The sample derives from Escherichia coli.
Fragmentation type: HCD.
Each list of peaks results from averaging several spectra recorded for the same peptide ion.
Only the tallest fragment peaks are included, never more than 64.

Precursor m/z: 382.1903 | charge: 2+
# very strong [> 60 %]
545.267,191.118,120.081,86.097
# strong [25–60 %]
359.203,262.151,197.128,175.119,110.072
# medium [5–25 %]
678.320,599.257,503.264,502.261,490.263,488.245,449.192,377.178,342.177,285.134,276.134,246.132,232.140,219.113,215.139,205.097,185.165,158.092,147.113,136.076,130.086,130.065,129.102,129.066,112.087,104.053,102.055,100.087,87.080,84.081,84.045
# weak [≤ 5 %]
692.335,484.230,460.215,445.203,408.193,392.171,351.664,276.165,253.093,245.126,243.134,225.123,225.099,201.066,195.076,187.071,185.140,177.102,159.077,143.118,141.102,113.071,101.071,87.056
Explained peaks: 175.12 [y1] | 262.15 [y2] | 359.20 [y3] | 488.25 [y4] | 545.27 [y5] | 692.34 [y6] | 219.11 [b2] | 276.13 [b3] | 158.09 [y1-NH3] | 245.13 [y2-NH3] | 342.18 [y3-NH3] | 191.12 [a2] | 159.08 [internal GE-CO] | 177.10 [internal FG-CO] | 187.07 [internal GE] | 205.10 [internal FG] | 84.05 [immonium E-H2O] | 102.06 [immonium E] | 112.09 [immonium R-NH3] | 120.08 [immonium F]
Ranking:
1) AFGEPSR | 0.99
Modifications: none | Molecular formula: C33H50N10O11 | Share of listed intensity explained: 50% | Taxon: Escherichia coli | Stretches of unproven order: none